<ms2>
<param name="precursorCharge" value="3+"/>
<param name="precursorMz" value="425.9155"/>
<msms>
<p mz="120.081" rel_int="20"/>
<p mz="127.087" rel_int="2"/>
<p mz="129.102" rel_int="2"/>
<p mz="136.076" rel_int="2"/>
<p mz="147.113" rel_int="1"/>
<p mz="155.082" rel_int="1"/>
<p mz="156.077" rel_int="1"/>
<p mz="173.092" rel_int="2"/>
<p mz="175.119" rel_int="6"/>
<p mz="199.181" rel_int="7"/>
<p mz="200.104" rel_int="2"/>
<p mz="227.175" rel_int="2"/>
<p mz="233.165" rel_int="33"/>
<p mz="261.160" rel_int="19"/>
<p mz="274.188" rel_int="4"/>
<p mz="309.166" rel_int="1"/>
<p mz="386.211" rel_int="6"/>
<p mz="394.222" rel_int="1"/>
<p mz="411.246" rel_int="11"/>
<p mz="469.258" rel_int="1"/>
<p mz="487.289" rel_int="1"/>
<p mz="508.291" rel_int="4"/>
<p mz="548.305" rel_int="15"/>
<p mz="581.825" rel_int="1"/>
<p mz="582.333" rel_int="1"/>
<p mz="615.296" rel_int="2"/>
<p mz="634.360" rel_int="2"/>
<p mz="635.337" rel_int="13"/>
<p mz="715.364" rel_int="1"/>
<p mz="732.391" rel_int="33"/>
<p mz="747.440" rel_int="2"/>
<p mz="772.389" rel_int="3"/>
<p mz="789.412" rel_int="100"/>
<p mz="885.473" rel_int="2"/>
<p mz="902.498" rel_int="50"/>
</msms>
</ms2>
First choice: IFILGPSHHVR, 99%
Modified residues: none; Elemental formula: C60H94N18O13; Calculated monoisotopic mass: 1274.7248 Da; Bonds covered: 10 of 10; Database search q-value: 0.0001; Precursor neutral mass: 1274.725 Da; Residues the ladder does not order: none
Annotation: Imm-F 120.081, int(GP-CO) 127.087, int(GP) 155.082, y1 175.119, int(IL-CO) 199.181, int(IL) 227.175, a2 233.165, b2 261.160, y2 274.188, y5-H2O²⁺ 309.166, y3-NH3 394.222, y3 411.246, y9²⁺ 508.291, y4 548.305, y10²⁺ 581.825, y5 635.337, y6-NH3 715.364, y6 732.391, y7-NH3 772.389, y7 789.412, y8-NH3 885.473, y8 902.498

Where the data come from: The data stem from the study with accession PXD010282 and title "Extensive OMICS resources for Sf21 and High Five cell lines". Species in the dataset: Spodoptera frugiperda and Trichoplusia ni. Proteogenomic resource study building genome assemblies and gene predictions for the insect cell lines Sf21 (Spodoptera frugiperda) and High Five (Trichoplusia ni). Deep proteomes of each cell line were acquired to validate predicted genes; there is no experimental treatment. Sample details: strain: High Five; material: cells; extract: tryptic peptides, high pH reversed-phase prefractionated; method: MaxQuant Andromeda peak list, HCD FTMS. enzyme=trypsin. Multiply charged fragments may be listed at their singly charged m/z, since the data were charge-deconvoluted.